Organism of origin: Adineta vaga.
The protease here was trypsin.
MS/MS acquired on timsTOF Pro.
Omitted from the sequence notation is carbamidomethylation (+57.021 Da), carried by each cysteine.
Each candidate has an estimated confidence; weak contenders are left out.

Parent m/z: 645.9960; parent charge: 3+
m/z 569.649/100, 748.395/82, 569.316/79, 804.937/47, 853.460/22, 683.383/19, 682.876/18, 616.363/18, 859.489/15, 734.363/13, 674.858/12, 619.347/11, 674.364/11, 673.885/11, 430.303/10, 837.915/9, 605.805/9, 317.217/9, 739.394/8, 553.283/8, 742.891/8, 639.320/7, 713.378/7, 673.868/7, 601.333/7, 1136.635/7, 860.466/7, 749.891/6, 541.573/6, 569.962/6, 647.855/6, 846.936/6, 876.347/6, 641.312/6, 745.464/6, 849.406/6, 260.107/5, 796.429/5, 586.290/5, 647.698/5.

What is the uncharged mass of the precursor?
M = (m/z − 1.00728) × 3 = 1934.966 Da.

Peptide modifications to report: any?
No modifications to list.

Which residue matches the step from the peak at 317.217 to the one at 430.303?
gap=113.086; residue=leucine or isoleucine (L/I); residue mass=113.084

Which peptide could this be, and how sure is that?
  DDPIMQTYIDKGELAVK, 0.99

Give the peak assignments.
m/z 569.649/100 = n/a, 748.395/82 = y13 2+, 569.316/79 = n/a, 804.937/47 = y14 2+, 853.460/22 = y15 2+, 683.383/19 = y12 2+ isotope, 682.876/18 = y12 2+, 616.363/18 = y6, 859.489/15 = y8, 734.363/13 = n/a, 674.858/12 = n/a, 619.347/11 = n/a, 674.364/11 = y12-NH3 2+, 673.885/11 = n/a, 430.303/10 = y4, 837.915/9 = n/a, 605.805/9 = n/a, 317.217/9 = y3, 739.394/8 = y13-H2O 2+, 553.283/8 = n/a, 742.891/8 = n/a, 639.320/7 = n/a, 713.378/7 = n/a, 673.868/7 = y12-H2O 2+, 601.333/7 = n/a, 1136.635/7 = n/a, 860.466/7 = n/a, 749.891/6 = n/a, 541.573/6 = n/a, 569.962/6 = n/a, 647.855/6 = n/a, 846.936/6 = n/a, 876.347/6 = n/a, 641.312/6 = n/a, 745.464/6 = n/a, 849.406/6 = n/a, 260.107/5 = n/a, 796.429/5 = y14-NH3 2+, 586.290/5 = n/a, 647.698/5 = n/a.

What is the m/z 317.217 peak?
It is y3 at m/z 317.217: the last 3 residues (AVK), charge 1+.